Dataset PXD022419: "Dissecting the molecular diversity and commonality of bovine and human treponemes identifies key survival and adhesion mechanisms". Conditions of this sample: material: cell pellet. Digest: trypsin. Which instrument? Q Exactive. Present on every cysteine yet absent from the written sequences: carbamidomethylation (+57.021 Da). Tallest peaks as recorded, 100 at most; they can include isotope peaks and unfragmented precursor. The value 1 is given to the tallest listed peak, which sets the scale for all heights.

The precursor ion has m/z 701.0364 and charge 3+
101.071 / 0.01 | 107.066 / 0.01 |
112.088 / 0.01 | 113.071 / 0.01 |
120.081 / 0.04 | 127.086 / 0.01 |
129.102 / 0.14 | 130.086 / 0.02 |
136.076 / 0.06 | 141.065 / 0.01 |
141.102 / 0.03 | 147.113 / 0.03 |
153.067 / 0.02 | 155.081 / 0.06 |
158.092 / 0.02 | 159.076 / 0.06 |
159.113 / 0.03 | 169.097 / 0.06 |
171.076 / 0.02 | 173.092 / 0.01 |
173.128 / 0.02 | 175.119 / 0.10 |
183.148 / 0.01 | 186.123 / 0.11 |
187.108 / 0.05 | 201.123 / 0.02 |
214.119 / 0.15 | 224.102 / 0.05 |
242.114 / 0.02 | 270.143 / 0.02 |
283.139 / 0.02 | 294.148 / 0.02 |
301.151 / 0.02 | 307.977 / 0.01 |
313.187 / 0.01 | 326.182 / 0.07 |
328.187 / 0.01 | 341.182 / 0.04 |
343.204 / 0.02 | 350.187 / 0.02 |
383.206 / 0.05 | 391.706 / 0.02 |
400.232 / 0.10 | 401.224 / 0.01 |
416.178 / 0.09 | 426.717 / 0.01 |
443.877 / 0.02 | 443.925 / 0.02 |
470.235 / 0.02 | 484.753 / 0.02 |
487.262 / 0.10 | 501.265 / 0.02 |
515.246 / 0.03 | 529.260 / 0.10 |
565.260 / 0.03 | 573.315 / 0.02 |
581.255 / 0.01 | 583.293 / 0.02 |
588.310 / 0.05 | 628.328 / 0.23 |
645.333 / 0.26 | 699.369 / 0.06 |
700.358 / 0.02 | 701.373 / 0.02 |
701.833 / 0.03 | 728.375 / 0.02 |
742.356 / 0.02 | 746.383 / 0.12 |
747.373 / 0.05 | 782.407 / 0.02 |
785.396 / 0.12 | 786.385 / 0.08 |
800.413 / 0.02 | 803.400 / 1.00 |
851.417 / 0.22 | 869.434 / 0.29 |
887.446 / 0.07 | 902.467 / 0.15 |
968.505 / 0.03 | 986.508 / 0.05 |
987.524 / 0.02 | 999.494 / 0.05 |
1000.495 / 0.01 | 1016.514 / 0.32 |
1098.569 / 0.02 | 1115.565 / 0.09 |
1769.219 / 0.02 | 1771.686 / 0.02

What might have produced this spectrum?
1. DGKDIVATSVVNVGTGTSGPAR [99%]

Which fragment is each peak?
175.119 [y1] | 343.204 [y3] | 400.232 [y4] | 487.262 [y5] | 588.310 [y6] | 645.333 [y7] | 746.383 [y8] | 803.400 [y9] | 902.467 [y10] | 1016.514 [y11] | 1115.565 [y12] | 301.151 [b3] | 416.178 [b4] | 529.260 [b5] | 628.328 [b6] | 699.369 [b7] | 350.187 [b7^2] | 800.413 [b8] | 887.446 [b9] | 986.508 [b10] | 158.092 [y1-17] | 326.182 [y3-17] | 383.206 [y4-17] | 470.235 [y5-17] | 728.375 [y8-18] | 785.396 [y9-18] | 786.385 [y9-17] | 999.494 [y11-17] | 1098.569 [y12-17] | 283.139 [b3-18] | 341.182 [b7-18^2] | 782.407 [b8-18] | 391.706 [b8-18^2] | 869.434 [b9-18] | 968.505 [b10-18] | 484.753 [b10-18^2] | 501.265 [a5] | 127.086 [int GP-28] | 141.065 [int GT-18] | 141.102 [int PA-28] | 155.081 [int GP] | 159.076 [int GT] | 159.113 [int SV-28] | 169.097 [int PA] | 173.092 [int AT] | 186.123 [int GK] | 187.108 [int SV] | 214.119 [int VN] | 224.102 [int SGP-18] | 242.114 [int SGP] | 313.187 [int VVN] | 328.187 [int DIV] | 112.088 [imm. R-17] | 1000.495 [y11-17 iso1]

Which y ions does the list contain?
y1, y3, y4, y5, y6, y7, y8, y9, y10, y11 and y12.

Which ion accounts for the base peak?
m/z 803.400: y9, the last 9 residues (GTGTSGPAR), charge 1+.

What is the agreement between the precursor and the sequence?
Compared with the calculated m/z (701.0343), the error amounts to +3.0 ppm.